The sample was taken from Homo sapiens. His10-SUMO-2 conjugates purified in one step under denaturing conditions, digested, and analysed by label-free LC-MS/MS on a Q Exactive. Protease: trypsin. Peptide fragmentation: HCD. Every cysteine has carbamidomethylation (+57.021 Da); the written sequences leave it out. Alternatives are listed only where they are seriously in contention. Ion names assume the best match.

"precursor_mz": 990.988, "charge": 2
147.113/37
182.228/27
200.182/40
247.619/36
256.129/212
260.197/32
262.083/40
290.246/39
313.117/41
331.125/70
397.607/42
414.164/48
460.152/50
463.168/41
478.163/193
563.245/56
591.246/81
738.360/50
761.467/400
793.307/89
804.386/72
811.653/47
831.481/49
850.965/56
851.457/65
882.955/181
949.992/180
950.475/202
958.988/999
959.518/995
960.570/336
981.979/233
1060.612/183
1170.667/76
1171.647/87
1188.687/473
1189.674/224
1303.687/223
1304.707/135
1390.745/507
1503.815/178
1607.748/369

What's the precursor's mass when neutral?
It is 1979.961 Da, since (m/z − 1.00728) × 2 gives that value.

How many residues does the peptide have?
17 residues long.

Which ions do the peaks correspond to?
147.113  y1 +K
260.197  y2 +L
761.467  y6
1060.612  y9 +TPT
1188.687  y10 +Q
1303.687  y11 +D
1390.745  y12 +S
1503.815  y13 +L
882.955  y15^2 +NM[+15.9949]
331.125  b3 +TDN
478.163  b4 +M[+15.9949]
591.246  b5 +L
793.307  b7 +SD
1170.667  y10-H2O
1171.647  y10-NH3
313.117  b3-H2O
414.164  b4-CH4SO
460.152  b4-H2O
958.988  prec-CH4SO^2
981.979  prec-H2O^2

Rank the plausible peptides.
TDNM[+15.9949]LSDQTPTPTRFLK
ID confidence: 99%

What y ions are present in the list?
y1, y2, y6, y9, y10, y11, y12, y13 and y15.